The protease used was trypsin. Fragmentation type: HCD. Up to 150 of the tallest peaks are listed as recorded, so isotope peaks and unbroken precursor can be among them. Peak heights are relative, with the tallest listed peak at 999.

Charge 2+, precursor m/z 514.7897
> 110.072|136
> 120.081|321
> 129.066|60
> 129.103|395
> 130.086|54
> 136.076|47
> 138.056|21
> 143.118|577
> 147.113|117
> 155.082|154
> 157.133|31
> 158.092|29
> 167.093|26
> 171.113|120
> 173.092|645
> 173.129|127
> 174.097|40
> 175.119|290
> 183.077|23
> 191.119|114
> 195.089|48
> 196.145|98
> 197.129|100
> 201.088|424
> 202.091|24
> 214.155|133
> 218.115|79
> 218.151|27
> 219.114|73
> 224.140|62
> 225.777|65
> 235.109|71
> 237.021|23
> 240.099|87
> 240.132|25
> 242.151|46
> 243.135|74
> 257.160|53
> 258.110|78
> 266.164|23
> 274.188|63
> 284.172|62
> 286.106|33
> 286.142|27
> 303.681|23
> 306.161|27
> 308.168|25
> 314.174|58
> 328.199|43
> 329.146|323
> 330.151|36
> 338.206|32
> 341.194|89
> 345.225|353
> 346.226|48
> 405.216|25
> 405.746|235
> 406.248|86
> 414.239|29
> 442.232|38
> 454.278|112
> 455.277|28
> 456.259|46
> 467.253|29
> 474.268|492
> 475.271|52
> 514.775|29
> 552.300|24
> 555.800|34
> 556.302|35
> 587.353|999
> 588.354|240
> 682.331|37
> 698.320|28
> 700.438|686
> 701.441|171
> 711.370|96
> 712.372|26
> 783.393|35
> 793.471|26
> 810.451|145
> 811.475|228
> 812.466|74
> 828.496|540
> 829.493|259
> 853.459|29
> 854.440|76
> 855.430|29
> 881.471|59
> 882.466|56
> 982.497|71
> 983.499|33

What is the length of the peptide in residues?
9 residues.

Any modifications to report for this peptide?
The answer is no.

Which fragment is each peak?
[(143.118, "internal AV-CO"), (158.092, "y1-NH3"), (171.113, "internal AV"), (173.092, "a2"), (174.097, "a2 iso1"), (175.119, "y1"), (183.077, "b2-H2O"), (201.088, "b2"), (202.091, "b2 iso1"), (214.155, "internal QI-CO"), (240.099, "internal EQ-H2O"), (242.151, "internal QI"), (243.135, "internal LE"), (257.160, "y2-NH3"), (258.110, "internal EQ"), (274.188, "y2"), (314.174, "internal LEA"), (328.199, "y3-NH3"), (329.146, "b3"), (330.151, "b3 iso1"), (345.225, "y3"), (346.226, "y3 iso1"), (405.746, "y7-H2O²⁺"), (406.248, "y7-H2O²⁺ iso1"), (414.239, "a4"), (442.232, "b4"), (456.259, "y4-H2O"), (474.268, "y4"), (475.271, "y4 iso1"), (587.353, "y5"), (588.354, "y5 iso1"), (700.438, "y6"), (701.441, "y6 iso1"), (811.475, "y7-NH3"), (828.496, "y7"), (829.493, "y7 iso1")]

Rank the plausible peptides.
AEQILEAVR (confidence 99%)

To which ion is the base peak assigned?
That peak, m/z 587.353, is y5: the last 5 residues (LEAVR), charge 1+.